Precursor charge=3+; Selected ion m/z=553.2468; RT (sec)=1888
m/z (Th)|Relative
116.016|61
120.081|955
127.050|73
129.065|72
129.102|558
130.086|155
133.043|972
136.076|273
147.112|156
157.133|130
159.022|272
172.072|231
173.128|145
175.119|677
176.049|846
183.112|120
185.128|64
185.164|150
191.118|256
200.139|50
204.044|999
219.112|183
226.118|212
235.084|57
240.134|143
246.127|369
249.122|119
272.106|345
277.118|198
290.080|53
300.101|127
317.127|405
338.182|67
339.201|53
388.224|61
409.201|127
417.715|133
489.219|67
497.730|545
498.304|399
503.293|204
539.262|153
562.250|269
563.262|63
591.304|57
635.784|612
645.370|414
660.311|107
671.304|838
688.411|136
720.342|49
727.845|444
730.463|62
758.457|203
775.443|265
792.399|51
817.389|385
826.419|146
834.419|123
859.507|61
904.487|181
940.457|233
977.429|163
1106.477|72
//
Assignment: [Carbamyl]-C[Carbamidomethyl]LAFEC[Carbamidomethyl]PENYRR
Match confidence: high
Modified residues: carbamylation on the N-terminus, carbamidomethylation on C1 and carbamidomethylation on C6
Formula: C69H104N22O22S2
Monoisotopic mass: 1656.7137 Da
Precursor error: +2.9 ppm
Intensity explained: 63%
Cleavages seen: 7 of 11
Taxon: Homo sapiens
Residues the ladder does not order: P7-R11
Identified fragments:
| m/z | ion |
|---|---|
| 175.119 | y1 |
| 834.419 | y6 |
| 417.715 | y6 2+ |
| 497.730 | y7 2+ |
| 562.250 | y8 2+ |
| 635.784 | y9 2+ |
| 671.304 | y10 2+ |
| 727.845 | y11 2+ |
| 204.044 | b1 |
| 317.127 | b2 |
| 591.304 | y4-NH3 |
| 720.342 | y5-NH3 |
| 817.389 | y6-NH3 |
| 409.201 | y6-NH3 2+ |
| 977.429 | y7-NH3 |
| 489.219 | y7-NH3 2+ |
| 1106.477 | y8-NH3 |
| 176.049 | a1 |
| 157.133 | internal-LA-CO |
| 185.128 | internal-LA |
| 191.118 | internal-AF-CO |
| 219.112 | internal-AF |
| 249.122 | internal-FE-CO |
| 277.118 | internal-FE |
| 290.080 | internal-EC[Carbamidomethyl] |
| 660.311 | internal-PENYR |
| 120.081 | imm. F |
| 133.043 | imm. C(cam) |
| 136.076 | imm. Y |

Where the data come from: Sample organism: Homo sapiens. The digest was prepared with trypsin. The method of fragmentation was HCD.